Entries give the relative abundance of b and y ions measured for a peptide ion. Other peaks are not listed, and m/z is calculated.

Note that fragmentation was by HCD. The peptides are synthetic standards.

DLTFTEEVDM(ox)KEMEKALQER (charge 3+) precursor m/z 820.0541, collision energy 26
175.119 21 y1
229.118 50 b2
330.166 30 b3
372.722 12 y6^2
578.282 9 b5
616.341 12 y5
704.850 15 y11^2
727.821 5 b12^2
762.363 17 y12^2
811.897 33 y13^2
876.419 38 y14^2
940.940 36 y15^2
991.464 100 y16^2
1064.998 53 y17^2
1115.522 45 y18^2

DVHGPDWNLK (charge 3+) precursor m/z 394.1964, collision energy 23
147.113 55 y1
205.095 3 b4^2
215.103 10 b2
253.622 5 b5^2
260.197 36 y2
280.663 12 y4^2
311.135 17 b6^2
352.162 21 b3
374.240 89 y3
386.703 4 y6^2
404.175 10 b7^2
409.183 33 b4
415.214 5 y7^2
483.743 68 y8^2
506.236 10 b5
533.277 19 y9^2
560.319 100 y4
621.263 67 b6
675.346 41 y5
772.399 6 y6
807.342 9 b7
829.420 11 y7
921.385 9 b8

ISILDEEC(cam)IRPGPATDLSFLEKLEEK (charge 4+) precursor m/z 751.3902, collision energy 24
147.113 4 y1
201.123 51 b2
276.155 6 y2
314.207 24 b3
427.292 11 b4
542.318 4 b5
615.313 7 b10^2
644.014 6 y17^3
646.377 3 y5
735.052 5 y19^3
778.067 14 y20^3
821.081 19 y21^3
859.423 100 y22^3
887.467 18 y16^2
897.118 91 y23^3
934.812 56 y24^3
963.823 42 y25^3

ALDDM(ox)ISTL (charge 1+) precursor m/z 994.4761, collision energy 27
185.128 2 b2
300.155 2 b3
320.182 1 y3
415.182 10 b4
433.266 2 y4
562.218 100 b5
580.301 6 y5
675.302 80 b6
695.328 2 y6
762.334 26 b7
810.355 3 y7
863.382 18 b8
923.439 1 y8

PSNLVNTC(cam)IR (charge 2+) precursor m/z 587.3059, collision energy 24
175.119 11 y1
185.092 24 b2
288.203 4 y2
299.135 36 b3
412.219 56 b4
448.234 8 y3
495.263 5 y8^2
511.287 35 b5
538.779 4 y9^2
549.281 19 y4
625.330 6 b6
663.324 100 y5
726.378 1 b7
762.393 95 y6
875.477 29 y7
989.520 48 y8
999.493 4 b9
1076.552 34 y9